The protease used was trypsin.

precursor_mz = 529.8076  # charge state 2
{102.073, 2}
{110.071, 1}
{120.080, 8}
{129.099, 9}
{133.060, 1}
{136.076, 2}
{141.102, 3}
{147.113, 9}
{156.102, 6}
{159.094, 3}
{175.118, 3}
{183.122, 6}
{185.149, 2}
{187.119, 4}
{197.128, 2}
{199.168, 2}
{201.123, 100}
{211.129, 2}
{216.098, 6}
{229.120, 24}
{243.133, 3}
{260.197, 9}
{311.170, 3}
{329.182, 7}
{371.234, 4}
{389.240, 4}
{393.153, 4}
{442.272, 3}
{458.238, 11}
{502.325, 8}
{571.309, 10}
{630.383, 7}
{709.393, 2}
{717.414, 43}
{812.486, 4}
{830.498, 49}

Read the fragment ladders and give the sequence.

The precursor has m/z 529.8076 and charge 2+, which gives a neutral mass of 1057.601 Da.

For the y series, read from the C-terminus and start from water plus a proton (19.018):
y1 147.113: +128.095 = K
y2 260.197: +113.084 = L/I
y3 389.240: +129.043 = E
y4 502.325: +113.085 = L/I
y5 630.383: +128.058 = Q
y6 717.414: +87.031 = S
y7 830.498: +113.084 = L/I
What remains between the final y ion and the whole peptide (MH+)? 228.11 = perhaps D + L/I, or E + V, or M + P (order unknown)

From these steps alone: [228.11 Da]LSQLELK. Leu and Ile weigh the same, so both are written L.

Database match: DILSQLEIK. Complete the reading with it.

Gap 228.11 -> DI (228.111)
The whole peptide comes to 1057.602 Da, against 1057.601 measured.

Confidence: almost certain, 99%
Fragment ions: 201.123: a2; 830.498: y7; 717.414: y6; 229.120: b2; 147.113: y1; 260.197: y2; 502.325: y4; 329.182: internal LSQ; 630.383: y5; 216.098: internal SQ; 371.234: y3-H2O; 389.240: y3; 812.486: y7-H2O; 311.170: internal LSQ-H2O; 243.133: internal LE